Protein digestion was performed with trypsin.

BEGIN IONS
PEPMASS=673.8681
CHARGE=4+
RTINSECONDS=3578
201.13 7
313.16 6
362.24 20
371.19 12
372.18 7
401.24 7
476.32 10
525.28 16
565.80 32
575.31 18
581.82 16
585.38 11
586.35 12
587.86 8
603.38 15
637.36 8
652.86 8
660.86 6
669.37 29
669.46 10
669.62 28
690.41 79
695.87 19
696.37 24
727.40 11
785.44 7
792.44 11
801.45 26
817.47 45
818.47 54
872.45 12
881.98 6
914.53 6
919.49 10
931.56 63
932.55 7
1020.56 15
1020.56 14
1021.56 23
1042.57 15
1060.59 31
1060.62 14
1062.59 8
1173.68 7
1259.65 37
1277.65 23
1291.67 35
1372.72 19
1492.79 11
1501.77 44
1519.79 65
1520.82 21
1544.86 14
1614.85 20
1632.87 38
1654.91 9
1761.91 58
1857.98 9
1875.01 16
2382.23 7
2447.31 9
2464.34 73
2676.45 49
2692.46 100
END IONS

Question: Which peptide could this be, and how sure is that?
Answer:
1) EVTQLRHGVQELEIELQSQLSKK - very high

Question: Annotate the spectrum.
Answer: 201.13 a2; 362.24 y3; 372.18 ELE internal; 565.80 b10-H2O^2; 585.38 y5-H2O; 586.35 y5-NH3; 603.38 y5; 669.37 p-H2O^4; 669.62 p-NH3^4; 690.41 y6; 695.87 b12^2; 696.37 b12^2 isotope; 727.40 b6; 801.45 y7-NH3; 818.47 y7; 872.45 b15-H2O^2; 914.53 y8-NH3; 931.56 y8; 1020.56 b9; 1042.57 y9-H2O; 1060.59 y9; 1173.68 y10; 1259.65 b11-H2O; 1277.65 b11; 1372.72 b12-H2O; 1501.77 b13-H2O; 1519.79 b13; 1544.86 y13; 1614.85 b14-H2O; 1632.87 b14; 1654.91 y14-H2O; 1761.91 b15; 1857.98 b16-NH3; 1875.01 b16; 2447.31 y21-NH3; 2464.34 y21; 2692.46 p

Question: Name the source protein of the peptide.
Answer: Keratin, type I cytoskeletal 9 (KRT9, P35527), residues 369 to 391.